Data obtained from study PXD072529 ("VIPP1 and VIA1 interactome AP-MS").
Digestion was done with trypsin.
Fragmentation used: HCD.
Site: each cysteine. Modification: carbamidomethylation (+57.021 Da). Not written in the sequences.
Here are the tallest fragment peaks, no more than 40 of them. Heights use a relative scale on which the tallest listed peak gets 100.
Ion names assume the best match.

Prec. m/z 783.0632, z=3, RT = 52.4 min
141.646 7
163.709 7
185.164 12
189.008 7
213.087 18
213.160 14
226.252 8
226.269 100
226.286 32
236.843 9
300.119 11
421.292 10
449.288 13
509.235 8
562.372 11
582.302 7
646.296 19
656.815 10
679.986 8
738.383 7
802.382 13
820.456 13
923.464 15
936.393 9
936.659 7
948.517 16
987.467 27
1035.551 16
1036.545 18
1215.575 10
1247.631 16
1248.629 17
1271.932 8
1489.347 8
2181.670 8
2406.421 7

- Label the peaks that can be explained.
  509.235	y5+
646.296	y6+ +H
802.382	y8+ +GV
987.467	y10+ +GQ
1215.575	y12+ +DI
656.815	y13++ +P
213.160	b2+ +VL
449.288	b4+ +VH
562.372	b5+ +I
820.456	b7+ +EE
948.517	b8+ +Q
1035.551	b9+ +S
1247.631	b11+ +PD
582.302	y6-CH4SO+
923.464	y10-CH4SO+
1248.629	y13-CH4SO+
185.164	a2+
421.292	a4+
300.119	SPD internal
1036.545	b9+ iso1

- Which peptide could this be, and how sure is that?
  VLVHIEEQSPDIGQGVHGM[+15.9949]GTK, high

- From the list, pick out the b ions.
  b2, b4, b5, b7, b8, b9 and b11.

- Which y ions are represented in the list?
  y5, y6, y8, y10, y12 and y13.